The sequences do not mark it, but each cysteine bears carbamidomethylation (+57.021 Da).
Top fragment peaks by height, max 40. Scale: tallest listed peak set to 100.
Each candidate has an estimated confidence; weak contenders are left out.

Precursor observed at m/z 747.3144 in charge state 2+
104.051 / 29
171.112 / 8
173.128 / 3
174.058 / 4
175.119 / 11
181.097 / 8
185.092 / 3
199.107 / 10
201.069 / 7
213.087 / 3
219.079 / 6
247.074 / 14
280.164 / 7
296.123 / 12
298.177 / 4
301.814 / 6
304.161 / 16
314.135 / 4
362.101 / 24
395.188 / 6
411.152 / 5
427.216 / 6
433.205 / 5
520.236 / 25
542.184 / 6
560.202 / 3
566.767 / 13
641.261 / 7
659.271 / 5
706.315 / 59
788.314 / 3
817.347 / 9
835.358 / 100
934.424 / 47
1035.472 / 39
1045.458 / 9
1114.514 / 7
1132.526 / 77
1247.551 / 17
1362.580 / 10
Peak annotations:
ion	m/z
y(6)	835.358
y(9)	1132.526
y(5)	706.315
y(7)	934.424
y(8)	1035.472
immonium M	104.051
y(4)	520.236
b(3)	362.101
y(10)	1247.551
y(2)	304.161
b(2)	247.074
y(9)++	566.767
internal-DPT-H2O	296.123
y(1)	175.119
y(11)	1362.580
internal-PT	199.107
y(6)-H2O	817.347
internal-PT-H2O	181.097
internal-PT-CO	171.112
internal-PTV-H2O	280.164
y(9)-H2O	1114.514
b(6)-H2O	641.261
a(2)	219.079
internal-PTVE	427.216
y(3)	433.205
b(6)	659.271
internal-DPT	314.135
internal-PTV	298.177
b(7)	788.314
b(5)	560.202
internal-DP-CO	185.092
internal-DP	213.087
Suggested sequence: MDDPTVEWSEER
Confidence: almost certain
Error: +0.1 ppm; Protein match: Elongation factor 1-alpha (SMACR_03426, A0A8S8ZCE2)

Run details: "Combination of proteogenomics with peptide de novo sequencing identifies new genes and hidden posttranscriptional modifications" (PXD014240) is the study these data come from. Source species: Sordaria macrospora. Sample details: strain: R19027 (wild type); genotype: wild type; genome: PRJNA391581; material: mycelium; time: 7 days; medium: BMM liquid medium; method: trypsin digestion, pH 8. The proteins were cleaved with trypsin.